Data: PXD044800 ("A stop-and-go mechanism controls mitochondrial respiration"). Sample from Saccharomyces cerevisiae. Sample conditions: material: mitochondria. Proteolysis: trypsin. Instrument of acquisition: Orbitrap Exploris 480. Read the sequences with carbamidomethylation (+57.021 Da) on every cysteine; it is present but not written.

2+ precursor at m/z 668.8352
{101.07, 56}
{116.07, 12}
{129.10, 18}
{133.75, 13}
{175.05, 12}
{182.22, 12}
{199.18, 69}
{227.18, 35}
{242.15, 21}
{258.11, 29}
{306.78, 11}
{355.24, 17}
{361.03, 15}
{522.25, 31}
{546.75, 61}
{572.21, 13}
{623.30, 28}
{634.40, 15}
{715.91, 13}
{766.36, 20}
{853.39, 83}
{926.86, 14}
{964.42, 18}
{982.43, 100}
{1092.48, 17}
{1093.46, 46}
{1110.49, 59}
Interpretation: ILQESE[Methyl]TSNSSK (0.90)
Modified residues: methylation on E6; Formula: C54H93N15O24; Mass error: +3.0 ppm; Backbone bonds with an ion: 6 of 11; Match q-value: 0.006; Protein's organism: Saccharomyces cerevisiae
Ions assigned:
ion	m/z
immonium Q	101.07
y1-18	129.10
a2	199.18
b2	227.18
internal LQ	242.15
internal QE	258.11
b3	355.24
y5	522.25
y10-18(2+)	546.75
y6	623.30
y7	766.36
y8	853.39
y9-18	964.42
y9	982.43
y10-18	1092.48
y10-17	1093.46
y10	1110.49